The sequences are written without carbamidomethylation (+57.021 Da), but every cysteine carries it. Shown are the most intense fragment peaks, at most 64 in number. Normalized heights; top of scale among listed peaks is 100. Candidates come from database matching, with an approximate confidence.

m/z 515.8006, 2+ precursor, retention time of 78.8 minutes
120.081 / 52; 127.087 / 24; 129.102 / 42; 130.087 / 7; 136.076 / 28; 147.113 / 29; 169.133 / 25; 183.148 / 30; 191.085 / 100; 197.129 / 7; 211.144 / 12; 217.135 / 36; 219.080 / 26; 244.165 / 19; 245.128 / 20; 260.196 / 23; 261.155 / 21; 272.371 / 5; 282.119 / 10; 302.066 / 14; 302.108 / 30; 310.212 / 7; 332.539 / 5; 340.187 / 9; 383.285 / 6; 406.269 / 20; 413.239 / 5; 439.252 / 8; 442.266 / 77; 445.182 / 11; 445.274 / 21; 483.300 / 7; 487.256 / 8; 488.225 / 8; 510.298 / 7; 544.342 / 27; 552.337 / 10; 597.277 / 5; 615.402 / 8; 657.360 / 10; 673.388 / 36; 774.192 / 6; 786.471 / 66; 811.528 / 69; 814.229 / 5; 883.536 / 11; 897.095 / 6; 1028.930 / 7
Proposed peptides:
* FPLEVAINK | near certain
Formula: C49H79N11O13 | Theoretical neutral mass: 1029.5859 Da | Precursor error: +0.7 ppm | Matched intensity: 51% | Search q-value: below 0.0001
Fragment ions: 442.266 [y8^2]; 786.471 [y7]; 120.081 [F immonium]; 129.102 [y1-H2O]; 673.388 [y6]; 217.135 [a2]; 183.148 [internal-PL-CO]; 147.113 [y1]; 544.342 [y5]; 261.155 [y2]; 445.274 [y4]; 245.128 [b2]; 211.144 [internal-PL]; 657.360 [b6]; 340.187 [internal-PLE]; 439.252 [internal-PLEV]; 487.256 [b4]; 130.087 [y1-NH3]; 413.239 [internal-LEVA]

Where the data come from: The sample: organism: Liquorilactobacillus hordei; strain: TMW 1.1822; material: whole culture cells; treatment: none (single culture); time: 10 hour; medium: water kefir medium. The proteins underwent trypsin digestion. Instrument = Q Exactive HF; fragmentation = HCD.